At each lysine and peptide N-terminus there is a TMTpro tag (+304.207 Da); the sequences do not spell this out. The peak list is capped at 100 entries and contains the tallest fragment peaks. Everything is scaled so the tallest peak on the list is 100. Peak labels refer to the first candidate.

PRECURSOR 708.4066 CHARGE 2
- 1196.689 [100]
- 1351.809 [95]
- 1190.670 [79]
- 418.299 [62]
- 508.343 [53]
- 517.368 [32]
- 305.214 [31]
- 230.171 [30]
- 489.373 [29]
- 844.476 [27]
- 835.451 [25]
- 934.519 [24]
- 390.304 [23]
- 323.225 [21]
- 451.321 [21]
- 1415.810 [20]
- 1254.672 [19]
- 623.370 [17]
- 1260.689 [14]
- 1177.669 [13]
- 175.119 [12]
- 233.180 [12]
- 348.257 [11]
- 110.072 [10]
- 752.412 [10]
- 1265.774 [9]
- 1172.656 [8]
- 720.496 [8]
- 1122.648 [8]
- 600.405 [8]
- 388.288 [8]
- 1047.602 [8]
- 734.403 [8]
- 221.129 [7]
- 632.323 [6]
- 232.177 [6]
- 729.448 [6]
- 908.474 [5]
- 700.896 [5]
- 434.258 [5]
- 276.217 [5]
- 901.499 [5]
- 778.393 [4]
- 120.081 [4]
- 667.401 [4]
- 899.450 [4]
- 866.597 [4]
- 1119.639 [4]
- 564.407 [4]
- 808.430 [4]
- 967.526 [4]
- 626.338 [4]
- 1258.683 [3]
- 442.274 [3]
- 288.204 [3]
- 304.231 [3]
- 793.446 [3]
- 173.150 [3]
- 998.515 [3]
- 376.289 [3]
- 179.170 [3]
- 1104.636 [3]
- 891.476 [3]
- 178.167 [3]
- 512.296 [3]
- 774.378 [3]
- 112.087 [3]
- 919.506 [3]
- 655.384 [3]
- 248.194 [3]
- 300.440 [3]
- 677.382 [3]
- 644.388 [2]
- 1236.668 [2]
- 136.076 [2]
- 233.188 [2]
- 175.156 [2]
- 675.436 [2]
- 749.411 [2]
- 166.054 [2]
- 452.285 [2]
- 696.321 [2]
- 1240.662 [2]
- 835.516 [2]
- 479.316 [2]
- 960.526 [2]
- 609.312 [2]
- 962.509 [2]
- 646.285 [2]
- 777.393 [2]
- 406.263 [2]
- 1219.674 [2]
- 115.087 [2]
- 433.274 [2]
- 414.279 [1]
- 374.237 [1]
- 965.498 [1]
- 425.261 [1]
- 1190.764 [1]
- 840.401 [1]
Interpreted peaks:
- 451.321: y1 +K
- 508.343: y2 +G
- 623.370: y3 +D
- 752.412: y4 +E
- 899.450: y5 +M[Oxidation]
- 998.515: y6 +V
- 418.299: b1 +L
- 517.368: b2 +V
- 793.446: b4 +M[Oxidation]E
- 908.474: b5 +D
- 965.498: b6 +G
- 734.403: y4-H2O
- 835.451: y5-CH4SO
- 934.519: y6-CH4SO
- 600.405: b3-CH4SO
- 729.448: b4-CH4SO
- 844.476: b5-CH4SO
- 901.499: b6-CH4SO
- 390.304: a1
- 489.373: a2
- 1415.810: precursor
- 305.214: tag ion
Best match: LVM[Oxidation]EDGK
Certainty: 99%
Modifications: oxidation on M3 | Chemical formula: C49[13C]14H108N10[15N]4O19S | Monoisotopic mass: 1414.7987 Da | Matched intensity: 40% | Protein: Glutamine--tRNA ligase (QARS1, P47897) | Measured neutral mass: 1414.799 Da | Residues the ladder does not order: none

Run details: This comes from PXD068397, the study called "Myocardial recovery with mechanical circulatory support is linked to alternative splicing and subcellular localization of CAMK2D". Organism(s): Homo sapiens. Peptides were produced with trypsin as the protease. The mass spectrometer used for acquisition was Q Exactive HF-X. Fragment m/z values are singly charged equivalents where a charge could be assigned, and as recorded otherwise.